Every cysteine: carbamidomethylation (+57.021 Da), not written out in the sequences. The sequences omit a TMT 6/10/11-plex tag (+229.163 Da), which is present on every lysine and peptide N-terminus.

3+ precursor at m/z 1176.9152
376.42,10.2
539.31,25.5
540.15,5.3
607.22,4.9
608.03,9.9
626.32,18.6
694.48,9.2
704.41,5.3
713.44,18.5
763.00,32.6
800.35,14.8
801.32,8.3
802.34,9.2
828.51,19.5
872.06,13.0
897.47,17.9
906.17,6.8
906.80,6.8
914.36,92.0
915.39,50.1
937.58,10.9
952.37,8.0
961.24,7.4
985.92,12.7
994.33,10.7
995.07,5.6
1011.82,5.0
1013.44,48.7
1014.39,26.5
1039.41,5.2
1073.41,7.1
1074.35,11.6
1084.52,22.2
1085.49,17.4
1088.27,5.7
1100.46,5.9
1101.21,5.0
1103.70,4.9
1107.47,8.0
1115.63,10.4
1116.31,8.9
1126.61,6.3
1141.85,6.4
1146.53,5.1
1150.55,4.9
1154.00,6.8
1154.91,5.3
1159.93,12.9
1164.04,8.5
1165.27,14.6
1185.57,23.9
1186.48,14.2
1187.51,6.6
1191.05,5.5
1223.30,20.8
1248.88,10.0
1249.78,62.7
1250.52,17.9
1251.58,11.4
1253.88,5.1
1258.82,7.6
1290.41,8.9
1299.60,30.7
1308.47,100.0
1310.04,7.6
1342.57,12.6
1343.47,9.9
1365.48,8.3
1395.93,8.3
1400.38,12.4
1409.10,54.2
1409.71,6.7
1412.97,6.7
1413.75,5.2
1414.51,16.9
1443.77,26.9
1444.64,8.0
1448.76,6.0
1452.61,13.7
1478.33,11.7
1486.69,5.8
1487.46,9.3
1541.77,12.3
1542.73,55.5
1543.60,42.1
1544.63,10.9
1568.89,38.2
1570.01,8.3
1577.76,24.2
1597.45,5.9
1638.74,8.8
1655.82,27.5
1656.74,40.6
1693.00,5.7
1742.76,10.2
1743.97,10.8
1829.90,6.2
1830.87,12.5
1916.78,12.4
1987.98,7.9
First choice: TEFSGSNSSSETVLSSSAQDITAVNSSSYK [0.99]
Modifications: only the fixed ones | Precursor mass error: +2.3 ppm | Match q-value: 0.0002 | From protein: Nuclear pore complex protein Nup153 (Nup153, E9Q3G8) | Organism: Mus musculus
Assigned peaks: b24²⁺ = 1308.47; y6 = 914.36; b23-H2O²⁺ = 1249.78; b13 = 1542.73; b26²⁺ = 1409.10; y7 = 1013.44; b13 iso1 = 1543.60; b14 = 1655.82; y7 iso1 = 1014.39; y2 = 539.31; y9 = 1185.57; y8 = 1084.52; b22²⁺ = 1223.30; b14²⁺ = 828.51; y3 = 626.32; y4 = 713.44; y6-NH3 = 897.47; y8 iso1 = 1085.49; y5 = 800.35; y9 iso1 = 1186.48; b27²⁺ or y27-H2O²⁺ = 1452.61; b15²⁺ = 872.06; b11 = 1342.57; b17 = 1916.78; y12 = 1541.77; y16²⁺ = 937.58; y17²⁺ or b18²⁺ = 994.33; b15 = 1742.76; y1 or b5²⁺ = 376.42; b11 iso1 = 1343.47; b4 = 694.48; b20²⁺ = 1116.31; b14-NH3 = 1638.74; b25²⁺ = 1365.48; y5 iso1 = 801.32; b7 = 952.37; b18 = 1987.98; b23²⁺ = 1258.82; b9 = 1126.61; b16 = 1829.90; b28-H2O²⁺ = 1486.69; y2 iso1 = 540.15; b8 = 1039.41; b3 = 607.22

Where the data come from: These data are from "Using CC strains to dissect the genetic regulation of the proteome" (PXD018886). Biological source: Mus musculus. Experimental condition: material: liver; strain: Collaborative Cross inbred strains (mixed); mixed: 10 Collaborative Cross mice of both sexes plus pooled reference channel. The enzyme used for digestion was trypsin. Instrument: Orbitrap Fusion Lumos (fragmentation by CID). Fragments were measured at unit resolution, so match them within 0.5 m/z.